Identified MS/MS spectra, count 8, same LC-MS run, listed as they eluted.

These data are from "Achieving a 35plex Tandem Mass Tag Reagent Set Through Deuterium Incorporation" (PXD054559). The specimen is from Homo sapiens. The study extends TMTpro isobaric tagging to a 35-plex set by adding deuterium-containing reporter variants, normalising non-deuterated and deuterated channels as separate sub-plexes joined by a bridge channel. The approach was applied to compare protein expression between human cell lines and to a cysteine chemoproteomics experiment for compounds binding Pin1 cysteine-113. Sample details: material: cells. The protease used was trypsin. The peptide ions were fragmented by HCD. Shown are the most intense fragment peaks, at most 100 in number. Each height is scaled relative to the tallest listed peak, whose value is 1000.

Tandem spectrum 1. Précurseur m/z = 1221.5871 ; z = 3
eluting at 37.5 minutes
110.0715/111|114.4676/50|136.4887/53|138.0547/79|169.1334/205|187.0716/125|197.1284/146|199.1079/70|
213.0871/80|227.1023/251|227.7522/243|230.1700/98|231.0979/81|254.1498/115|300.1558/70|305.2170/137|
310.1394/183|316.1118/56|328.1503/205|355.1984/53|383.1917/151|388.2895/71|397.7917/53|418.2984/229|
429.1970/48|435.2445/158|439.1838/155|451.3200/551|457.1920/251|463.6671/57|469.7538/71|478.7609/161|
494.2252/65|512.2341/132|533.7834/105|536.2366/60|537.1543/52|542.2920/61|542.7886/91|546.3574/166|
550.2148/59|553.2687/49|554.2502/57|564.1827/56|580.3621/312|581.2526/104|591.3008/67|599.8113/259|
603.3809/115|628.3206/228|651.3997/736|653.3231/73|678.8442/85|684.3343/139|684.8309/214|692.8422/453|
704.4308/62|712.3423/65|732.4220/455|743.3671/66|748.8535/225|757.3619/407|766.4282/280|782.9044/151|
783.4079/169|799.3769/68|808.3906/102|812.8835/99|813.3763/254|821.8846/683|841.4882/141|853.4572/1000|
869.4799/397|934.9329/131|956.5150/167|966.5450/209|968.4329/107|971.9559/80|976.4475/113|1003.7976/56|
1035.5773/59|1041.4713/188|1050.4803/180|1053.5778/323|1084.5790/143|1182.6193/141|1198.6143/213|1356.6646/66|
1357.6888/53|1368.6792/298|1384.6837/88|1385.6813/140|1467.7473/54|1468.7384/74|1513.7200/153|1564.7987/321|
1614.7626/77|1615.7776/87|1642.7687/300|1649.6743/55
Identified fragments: H immonium at 110.0715, internal PV-CO at 169.1334, internal GE at 187.0716, internal PV at 197.1284, internal EP-CO at 199.1079, internal ET-H2O at 213.0871, internal EP at 227.1023, internal ET at 231.0979, internal PVG at 254.1498, cleaved tag at 305.2170, internal PET-H2O at 310.1394, internal GEE at 316.1118, internal PET at 328.1503, internal EPVG at 383.1917, b1 at 418.2984, b5 2+ at 435.2445, y1 at 451.3200, internal EPET at 457.1920, b6-H2O 2+ at 469.7538, b6 2+ at 478.7609, internal PVGEE at 512.2341, b7-H2O 2+ at 533.7834, b7 2+ at 542.7886, b2 at 546.3574, y2 at 580.3621, b8-NH3 2+ at 591.3008, b8 2+ at 599.8113, b3 at 603.3809, b9 2+ at 628.3206, y3 at 651.3997, b10-NH3 2+ at 684.3343, b10-NH3 2+ isotope at 684.8309, b10 2+ at 692.8422, a4 at 704.4308, b4 at 732.4220, b11-NH3 2+ at 748.8535, b11 2+ at 757.3619, y4 at 766.4282, y12 2+ at 782.9044, y12 2+ isotope at 783.4079, b12-H2O 2+ at 812.8835, b12-NH3 2+ at 813.3763, b12 2+ at 821.8846, a5 at 841.4882, y5 at 853.4572, b5 at 869.4799, b14 2+ at 934.9329, b6 at 956.5150, y6 at 966.5450, b15-H2O 2+ at 976.4475, b16-NH3 2+ at 1041.4713, y7 at 1053.5778, b7 at 1084.5790, y8 at 1182.6193, b8 at 1198.6143, y10 at 1368.6792, b10 at 1384.6837, b10 isotope at 1385.6813, y11 at 1467.7473, y11 isotope at 1468.7384, b11 at 1513.7200, y12 at 1564.7987, a12 at 1614.7626, a12 isotope at 1615.7776, b12 at 1642.7687
Peptide call: [TMTpro]-LQGEHSQNGEEEPETEPVGEESISDAEK[TMTpro] (0.99)
Modified residues: a TMTpro tag on the N-terminus and a TMTpro tag on K28; Theoretical neutral mass: 3661.7364 Da; Precursor error: +0.8 ppm; Order not fixed by the main ion series: P13-E14, T15-E16, G19-E20

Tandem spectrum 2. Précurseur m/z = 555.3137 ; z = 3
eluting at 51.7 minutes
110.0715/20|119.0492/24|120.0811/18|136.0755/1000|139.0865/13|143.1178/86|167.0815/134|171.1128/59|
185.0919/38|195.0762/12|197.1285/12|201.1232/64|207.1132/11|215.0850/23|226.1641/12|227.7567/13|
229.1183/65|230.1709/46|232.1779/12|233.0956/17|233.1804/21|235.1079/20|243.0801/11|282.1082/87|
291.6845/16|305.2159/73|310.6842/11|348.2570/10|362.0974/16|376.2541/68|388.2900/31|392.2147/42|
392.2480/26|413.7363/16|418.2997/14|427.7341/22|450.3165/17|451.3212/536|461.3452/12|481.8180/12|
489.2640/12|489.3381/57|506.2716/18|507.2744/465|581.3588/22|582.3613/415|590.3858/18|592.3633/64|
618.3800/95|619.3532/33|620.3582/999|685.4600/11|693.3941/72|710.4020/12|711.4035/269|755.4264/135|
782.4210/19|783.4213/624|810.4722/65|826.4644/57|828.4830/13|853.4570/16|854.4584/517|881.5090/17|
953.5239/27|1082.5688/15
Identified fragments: Y immonium at 136.0755, internal AV-CO at 143.1178, internal AV at 171.1128, internal DL-CO at 201.1232, internal YA-CO at 207.1132, y1 2+ at 226.1641, internal DL at 229.1183, internal YA at 235.1079, y2 2+ at 291.6845, cleaved tag at 305.2159, b1 at 392.2480, y1 at 451.3212, b2-H2O at 489.2640, b2 at 507.2744, y2 at 582.3613, a3 at 592.3633, b3 at 620.3582, y3-H2O at 693.3941, y3 at 711.4035, a4 at 755.4264, b4 at 783.4213, y4 at 810.4722, a5 at 826.4644, b5 at 854.4584, y5 at 881.5090, b6 at 953.5239, b7 at 1082.5688
Peptide call: [TMTpro]-SDLYAVEMK[TMTpro] (0.99)
Modified residues: a TMTpro tag on the N-terminus and a TMTpro tag on K9; Theoretical neutral mass: 1662.9148 Da; Precursor error: +2.7 ppm; Order not fixed by the main ion series: none

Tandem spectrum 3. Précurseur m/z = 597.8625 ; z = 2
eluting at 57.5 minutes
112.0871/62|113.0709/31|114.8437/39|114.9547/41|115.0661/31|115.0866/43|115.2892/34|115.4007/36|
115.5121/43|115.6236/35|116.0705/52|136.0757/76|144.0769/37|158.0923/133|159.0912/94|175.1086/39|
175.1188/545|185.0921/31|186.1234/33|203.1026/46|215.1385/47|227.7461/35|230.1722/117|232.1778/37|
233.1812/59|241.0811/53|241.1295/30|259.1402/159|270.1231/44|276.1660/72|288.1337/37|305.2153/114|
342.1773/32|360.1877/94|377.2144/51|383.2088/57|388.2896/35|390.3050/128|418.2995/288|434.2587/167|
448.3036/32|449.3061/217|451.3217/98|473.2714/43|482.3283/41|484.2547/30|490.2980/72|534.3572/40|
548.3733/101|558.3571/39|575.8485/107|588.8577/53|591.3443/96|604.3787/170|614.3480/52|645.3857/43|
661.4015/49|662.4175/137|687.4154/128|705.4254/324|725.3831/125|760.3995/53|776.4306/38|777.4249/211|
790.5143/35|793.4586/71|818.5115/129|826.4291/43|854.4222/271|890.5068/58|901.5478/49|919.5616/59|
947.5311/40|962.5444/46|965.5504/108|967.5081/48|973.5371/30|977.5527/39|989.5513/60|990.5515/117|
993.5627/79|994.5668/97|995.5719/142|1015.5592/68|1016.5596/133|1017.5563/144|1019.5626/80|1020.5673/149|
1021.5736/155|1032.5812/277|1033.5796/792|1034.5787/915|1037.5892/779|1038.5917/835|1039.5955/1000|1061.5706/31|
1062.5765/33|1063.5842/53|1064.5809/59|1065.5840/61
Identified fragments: R-NH3 immonium at 112.0871, y1-NH3 at 158.0923, W immonium at 159.0912, y1 at 175.1188, y2-NH3 at 259.1402, y2 at 276.1660, cleaved tag at 305.2153, y3-NH3 at 360.1877, y3 at 377.2144, a1 at 390.3050, b1 at 418.2995, y4-NH3 at 473.2714, y4 at 490.2980, parent-H2O 2+ at 588.8577, y5 at 591.3443, b2 at 604.3787, b3-H2O at 687.4154, b3 at 705.4254, y6-NH3 at 760.3995, y6 at 777.4249, a4 at 790.5143, b4 at 818.5115, b5-H2O at 901.5478, b5 at 919.5616
Peptide call: [TMTpro]-LWTLTTR (0.99)
Modified residues: a TMTpro tag on the N-terminus; Theoretical neutral mass: 1193.7093 Da; Precursor error: +1.0 ppm; Order not fixed by the main ion series: none

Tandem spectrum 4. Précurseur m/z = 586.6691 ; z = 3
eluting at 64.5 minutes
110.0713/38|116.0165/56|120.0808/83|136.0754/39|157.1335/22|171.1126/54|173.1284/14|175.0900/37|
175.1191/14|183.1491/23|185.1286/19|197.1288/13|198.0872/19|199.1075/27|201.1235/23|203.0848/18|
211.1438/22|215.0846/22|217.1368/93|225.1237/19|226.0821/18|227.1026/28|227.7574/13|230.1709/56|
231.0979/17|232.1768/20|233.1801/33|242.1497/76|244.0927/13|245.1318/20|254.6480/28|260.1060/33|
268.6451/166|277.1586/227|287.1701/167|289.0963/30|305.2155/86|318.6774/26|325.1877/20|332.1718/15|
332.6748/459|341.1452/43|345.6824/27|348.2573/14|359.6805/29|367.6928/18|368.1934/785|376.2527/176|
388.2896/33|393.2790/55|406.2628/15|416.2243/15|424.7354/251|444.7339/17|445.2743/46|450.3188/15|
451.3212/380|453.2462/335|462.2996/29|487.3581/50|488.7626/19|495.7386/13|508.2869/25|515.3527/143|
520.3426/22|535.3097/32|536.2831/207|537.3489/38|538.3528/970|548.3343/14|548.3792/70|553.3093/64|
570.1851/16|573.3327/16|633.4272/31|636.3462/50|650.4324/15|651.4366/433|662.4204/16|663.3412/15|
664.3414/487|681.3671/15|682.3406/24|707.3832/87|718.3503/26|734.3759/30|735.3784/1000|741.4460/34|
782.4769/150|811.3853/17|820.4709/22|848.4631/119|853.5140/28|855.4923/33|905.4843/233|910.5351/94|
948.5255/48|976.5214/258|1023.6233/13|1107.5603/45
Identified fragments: internal AL-CO at 157.1335, internal LG at 171.1126, internal LS-CO at 173.1284, internal AM-CO at 175.0900, internal AL at 185.1286, internal LS at 201.1235, internal AM at 203.0848, internal ML-CO at 217.1368, internal ALG at 242.1497, internal ML at 245.1318, internal GAM at 260.1060, internal C[Carbamidomethyl]Q at 289.0963, cleaved tag at 305.2155, a1 at 348.2573, b1 at 376.2527, y1 at 451.3212, a2 at 508.2869, y2-H2O at 520.3426, b2 at 536.2831, y2 at 538.3528, y3-H2O at 633.4272, a3 at 636.3462, y3 at 651.4366, b3 at 664.3414, a4 at 707.3832, b4-NH3 at 718.3503, b4 at 735.3784, y4 at 782.4769, a5 at 820.4709, b5 at 848.4631, y5 at 853.5140, b6 at 905.4843, y6 at 910.5351, a7 at 948.5255, b7 at 976.5214, y7 at 1023.6233, b8 at 1107.5603
Peptide call: [TMTpro]-AC[Carbamidomethyl]QALGAMLSK[TMTpro] (0.99)
Modified residues: a TMTpro tag on the N-terminus, carbamidomethylation on C2 and a TMTpro tag on K11; Theoretical neutral mass: 1756.9825 Da; Precursor error: +1.7 ppm; Order not fixed by the main ion series: none

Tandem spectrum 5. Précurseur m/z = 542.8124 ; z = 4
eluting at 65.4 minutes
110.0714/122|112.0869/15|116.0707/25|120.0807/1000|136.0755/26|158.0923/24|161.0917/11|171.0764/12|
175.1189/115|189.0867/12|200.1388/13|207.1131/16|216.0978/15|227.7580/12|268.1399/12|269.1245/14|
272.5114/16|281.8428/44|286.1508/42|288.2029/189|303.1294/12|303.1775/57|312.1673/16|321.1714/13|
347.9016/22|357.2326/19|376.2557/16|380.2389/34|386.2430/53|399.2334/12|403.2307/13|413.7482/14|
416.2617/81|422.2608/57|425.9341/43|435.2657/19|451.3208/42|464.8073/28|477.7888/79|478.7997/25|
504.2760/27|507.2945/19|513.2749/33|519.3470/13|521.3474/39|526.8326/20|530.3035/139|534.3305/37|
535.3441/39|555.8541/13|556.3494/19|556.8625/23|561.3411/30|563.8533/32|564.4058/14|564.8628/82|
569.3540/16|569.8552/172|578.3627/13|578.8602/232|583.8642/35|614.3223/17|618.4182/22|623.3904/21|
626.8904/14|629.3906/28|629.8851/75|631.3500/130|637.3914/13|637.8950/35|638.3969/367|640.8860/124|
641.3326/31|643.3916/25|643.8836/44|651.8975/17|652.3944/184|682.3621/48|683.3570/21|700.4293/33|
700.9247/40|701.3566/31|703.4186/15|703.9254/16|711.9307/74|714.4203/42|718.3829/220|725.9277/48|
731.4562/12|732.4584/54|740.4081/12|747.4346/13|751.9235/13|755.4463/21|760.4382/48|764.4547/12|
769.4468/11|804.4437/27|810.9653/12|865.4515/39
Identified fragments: R-NH3 immonium at 112.0869, F immonium at 120.0807, y1-NH3 at 158.0923, internal ST-CO at 161.0917, internal ST-H2O at 171.0764, y1 at 175.1189, internal ST at 189.0867, internal TN at 216.0978, b4 3+ at 281.8428, y2-NH3 at 286.1508, internal STN at 303.1294, y2 at 303.1775, b6 3+ at 357.2326, b7 3+ at 386.2430, y3-NH3 at 399.2334, b4-NH3 2+ at 413.7482, y3 at 416.2617, b4 2+ at 422.2608, b8 3+ at 435.2657, b5 2+ at 478.7997, y4-NH3 at 513.2749, b6-NH3 2+ at 526.8326, y4 at 530.3035, b6 2+ at 535.3441, b7-H2O 2+ at 569.8552, b7 2+ at 578.8602, y5-NH3 at 614.3223, y5 at 631.3500, b8-H2O 2+ at 643.3916, b8-NH3 2+ at 643.8836, b8 2+ at 652.3944, y6-NH3 at 701.3566, y6 at 718.3829, b9 2+ at 725.9277, b10-H2O 2+ at 760.4382, b10 2+ at 769.4468, b11-H2O 2+ at 810.9653, y7 at 865.4515
Peptide call: [TMTpro]-RRPEILSFFSTNLQR (0.99)
Modified residues: a TMTpro tag on the N-terminus; Theoretical neutral mass: 2167.2187 Da; Precursor error: +0.8 ppm; Order not fixed by the main ion series: R1-E4

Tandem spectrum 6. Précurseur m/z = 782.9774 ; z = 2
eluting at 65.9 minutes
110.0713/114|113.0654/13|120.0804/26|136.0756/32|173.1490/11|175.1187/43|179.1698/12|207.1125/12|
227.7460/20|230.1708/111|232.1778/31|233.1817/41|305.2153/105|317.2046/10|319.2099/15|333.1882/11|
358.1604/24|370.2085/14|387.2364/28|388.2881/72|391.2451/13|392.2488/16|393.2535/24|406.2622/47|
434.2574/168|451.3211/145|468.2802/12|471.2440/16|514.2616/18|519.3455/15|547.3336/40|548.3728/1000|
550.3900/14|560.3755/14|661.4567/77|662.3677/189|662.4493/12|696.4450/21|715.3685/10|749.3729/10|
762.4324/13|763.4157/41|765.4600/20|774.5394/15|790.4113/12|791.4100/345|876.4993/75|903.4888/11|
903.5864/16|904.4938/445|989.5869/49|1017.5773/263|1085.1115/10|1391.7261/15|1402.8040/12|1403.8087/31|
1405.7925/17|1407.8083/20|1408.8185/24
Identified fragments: cleaved tag at 305.2153, internal IDE at 358.1604, a1 at 406.2622, b1 at 434.2574, y1 at 451.3211, internal IDEL at 471.2440, a2 at 519.3455, y2 at 548.3728, y3 at 661.4567, b3 at 662.3677, a4 at 763.4157, y4 at 774.5394, b4 at 791.4100, a5 at 876.4993, y5 at 903.5864, b5 at 904.4938, a6 at 989.5869, b6 at 1017.5773
Peptide call: [TMTpro]-EIDELIPK[TMTpro] (0.99)
Modified residues: a TMTpro tag on the N-terminus and a TMTpro tag on K8; Theoretical neutral mass: 1563.9369 Da; Precursor error: +2.1 ppm; Order not fixed by the main ion series: I2-D3

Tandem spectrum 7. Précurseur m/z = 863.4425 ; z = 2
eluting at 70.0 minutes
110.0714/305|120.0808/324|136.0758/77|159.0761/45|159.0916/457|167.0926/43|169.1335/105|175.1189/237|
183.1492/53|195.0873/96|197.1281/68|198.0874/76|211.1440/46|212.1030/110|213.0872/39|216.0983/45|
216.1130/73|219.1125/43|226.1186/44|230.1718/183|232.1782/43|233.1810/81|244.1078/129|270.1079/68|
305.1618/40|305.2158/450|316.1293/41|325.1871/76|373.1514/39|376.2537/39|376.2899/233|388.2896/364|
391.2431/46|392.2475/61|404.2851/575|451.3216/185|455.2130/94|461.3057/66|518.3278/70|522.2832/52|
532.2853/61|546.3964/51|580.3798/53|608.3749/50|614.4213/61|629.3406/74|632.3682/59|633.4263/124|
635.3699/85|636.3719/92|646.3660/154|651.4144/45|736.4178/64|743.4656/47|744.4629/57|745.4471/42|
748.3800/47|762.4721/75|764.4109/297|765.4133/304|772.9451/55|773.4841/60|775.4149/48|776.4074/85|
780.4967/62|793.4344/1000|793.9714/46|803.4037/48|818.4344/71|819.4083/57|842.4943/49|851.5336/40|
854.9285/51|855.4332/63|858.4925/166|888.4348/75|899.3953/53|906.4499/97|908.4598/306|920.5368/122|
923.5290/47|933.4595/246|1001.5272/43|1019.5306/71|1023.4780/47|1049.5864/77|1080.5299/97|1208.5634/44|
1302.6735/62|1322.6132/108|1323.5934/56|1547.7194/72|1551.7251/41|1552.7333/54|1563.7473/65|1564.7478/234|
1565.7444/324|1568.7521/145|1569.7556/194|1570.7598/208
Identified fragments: F immonium at 120.0808, y1 at 175.1189, y2-NH3 at 305.1618, cleaved tag at 305.2158, internal PNL at 325.1871, a1 at 376.2899, b1 at 404.2851, b2 at 518.3278, y4-NH3 at 532.2853, y5-NH3 at 629.3406, b3 at 632.3682, y5 at 646.3660, y6-NH3 at 776.4074, y6 at 793.4344, b5 at 818.4344, parent-NH3 2+ at 854.9285, parent-NH3 2+ isotope at 855.4332, y7 at 908.4598, b6 at 933.4595, y8 at 1023.4780, b7 at 1080.5299, y10 at 1208.5634, y11 at 1322.6132
Peptide call: [TMTpro]-VNNADDFPNLFR (0.90)
Modified residues: a TMTpro tag on the N-terminus; Theoretical neutral mass: 1724.8807 Da; Precursor error: -5.9 ppm; Order not fixed by the main ion series: P8-F11
Likely co-fragmented peptide: [TMTpro]-VPLEDLSEDPVVGHLGTSTEEGK[TMTpro]K[TMTpro] [z=4] - y1 at 451.3216, b3 at 614.4213, b4 at 743.4656, b5 at 858.4925, b9 at 1302.6735

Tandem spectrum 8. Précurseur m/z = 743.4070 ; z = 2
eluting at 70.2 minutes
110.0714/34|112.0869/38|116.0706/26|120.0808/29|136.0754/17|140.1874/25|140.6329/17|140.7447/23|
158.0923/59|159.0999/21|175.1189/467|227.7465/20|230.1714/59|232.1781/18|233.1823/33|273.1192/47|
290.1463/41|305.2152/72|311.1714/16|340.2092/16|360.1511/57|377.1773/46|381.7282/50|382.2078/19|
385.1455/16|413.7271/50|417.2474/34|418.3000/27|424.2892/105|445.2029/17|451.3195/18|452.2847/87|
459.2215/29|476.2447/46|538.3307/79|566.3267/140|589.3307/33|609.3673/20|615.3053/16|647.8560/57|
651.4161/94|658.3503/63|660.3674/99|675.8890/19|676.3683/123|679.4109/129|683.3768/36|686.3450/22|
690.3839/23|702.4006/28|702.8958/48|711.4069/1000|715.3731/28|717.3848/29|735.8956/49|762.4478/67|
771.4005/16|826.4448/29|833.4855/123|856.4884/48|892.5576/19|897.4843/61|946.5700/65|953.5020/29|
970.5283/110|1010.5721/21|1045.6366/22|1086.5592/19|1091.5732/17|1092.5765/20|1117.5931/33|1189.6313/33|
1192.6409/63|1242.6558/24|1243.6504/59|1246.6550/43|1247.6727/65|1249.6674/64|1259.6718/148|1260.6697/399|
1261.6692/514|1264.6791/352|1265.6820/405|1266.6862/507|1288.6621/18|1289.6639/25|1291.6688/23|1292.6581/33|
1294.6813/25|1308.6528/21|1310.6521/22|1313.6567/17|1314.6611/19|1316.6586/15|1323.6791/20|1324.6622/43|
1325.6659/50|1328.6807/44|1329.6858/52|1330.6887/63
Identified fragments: R-NH3 immonium at 112.0869, F immonium at 120.0808, y1-NH3 at 158.0923, y1 at 175.1189, y2-NH3 at 273.1192, y2 at 290.1463, cleaved tag at 305.2152, y3-NH3 at 360.1511, y3 at 377.1773, a1 at 424.2892, b1 at 452.2847, y4-NH3 at 459.2215, y4 at 476.2447, a2 at 538.3307, b2 at 566.3267, y5 at 589.3307, a3 at 651.4161, y6 at 660.3674, b3 at 679.4109, parent-CH4SO 2+ at 711.4069, b4-CH4SO at 762.4478, b4 at 826.4448, b5-CH4SO at 833.4855, y8-CH4SO at 856.4884, b5 at 897.4843, b6-CH4SO at 946.5700, y9-CH4SO at 970.5283, b6 at 1010.5721, b7-CH4SO at 1045.6366
Peptide call: [TMTpro]-FNLM[Oxidation]AIVSDR (0.99)
Modified residues: a TMTpro tag on the N-terminus and oxidation on M4; Theoretical neutral mass: 1484.7982 Da; Precursor error: +0.8 ppm; Order not fixed by the main ion series: none